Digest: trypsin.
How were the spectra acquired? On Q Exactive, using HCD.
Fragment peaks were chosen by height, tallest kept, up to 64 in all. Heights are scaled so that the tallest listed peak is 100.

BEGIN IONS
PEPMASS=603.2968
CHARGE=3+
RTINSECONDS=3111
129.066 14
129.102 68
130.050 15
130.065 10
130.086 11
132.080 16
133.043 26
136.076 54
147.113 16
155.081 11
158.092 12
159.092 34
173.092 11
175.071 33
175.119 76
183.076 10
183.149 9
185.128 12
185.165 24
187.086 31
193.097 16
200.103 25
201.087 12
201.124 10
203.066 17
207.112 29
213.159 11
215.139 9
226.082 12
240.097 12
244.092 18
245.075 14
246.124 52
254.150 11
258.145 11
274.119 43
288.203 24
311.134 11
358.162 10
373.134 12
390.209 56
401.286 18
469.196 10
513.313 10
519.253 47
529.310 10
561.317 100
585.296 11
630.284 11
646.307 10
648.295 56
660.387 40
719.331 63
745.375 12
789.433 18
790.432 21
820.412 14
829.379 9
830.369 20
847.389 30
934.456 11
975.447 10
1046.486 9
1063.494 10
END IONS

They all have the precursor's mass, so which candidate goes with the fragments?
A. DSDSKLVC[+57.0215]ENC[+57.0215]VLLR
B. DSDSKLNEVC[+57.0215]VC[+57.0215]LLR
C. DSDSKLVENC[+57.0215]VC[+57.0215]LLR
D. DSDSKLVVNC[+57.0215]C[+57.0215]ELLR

Answer: C

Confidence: 0.99
Fragment matches: y4 561.317; y1 175.119; y5 660.387; a2 175.071; Imm-C(cam) 133.043; y2 288.203; y3 401.286; b2 203.066; y6 820.412; y1-NH3 158.092; b7 745.375; y7 934.456; b6 646.307; y8 1063.494; y8-NH3 1046.486